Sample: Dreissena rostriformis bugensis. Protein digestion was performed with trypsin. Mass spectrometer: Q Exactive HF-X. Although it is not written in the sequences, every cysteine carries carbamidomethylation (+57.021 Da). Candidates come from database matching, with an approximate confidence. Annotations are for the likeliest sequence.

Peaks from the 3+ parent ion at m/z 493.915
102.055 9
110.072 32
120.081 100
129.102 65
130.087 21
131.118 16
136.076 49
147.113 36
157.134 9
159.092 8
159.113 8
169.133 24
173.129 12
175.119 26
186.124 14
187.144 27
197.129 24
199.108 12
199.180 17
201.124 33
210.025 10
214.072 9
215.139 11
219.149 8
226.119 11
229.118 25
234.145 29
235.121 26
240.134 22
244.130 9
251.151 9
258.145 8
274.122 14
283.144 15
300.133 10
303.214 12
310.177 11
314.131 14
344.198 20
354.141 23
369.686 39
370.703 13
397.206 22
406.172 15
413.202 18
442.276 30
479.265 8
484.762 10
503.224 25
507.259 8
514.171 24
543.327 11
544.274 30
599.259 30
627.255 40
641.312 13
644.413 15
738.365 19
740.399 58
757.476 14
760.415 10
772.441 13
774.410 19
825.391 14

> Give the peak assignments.
147.11 = y1; 234.15 = y2; 397.21 = y3; 199.11 = y3++; 544.27 = y4; 740.40 = y6; 370.70 = y6++; 274.12 = b2; 627.26 = b5; 314.13 = b5++; 129.10 = y1-H2O; 130.09 = y1-NH3; 599.26 = a5; 344.20 = PVF internal; 354.14 = TDH internal; 507.26 = PVFY internal; 514.17 = CTDH internal; 110.07 = Imm-H; 120.08 = Imm-F; 136.08 = Imm-Y

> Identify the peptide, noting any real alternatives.
LCTDHIPVFYSK (prob. 99%)

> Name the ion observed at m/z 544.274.
mz=544.274; ion=y4; description=the last 4 residues (FYSK), charge 1+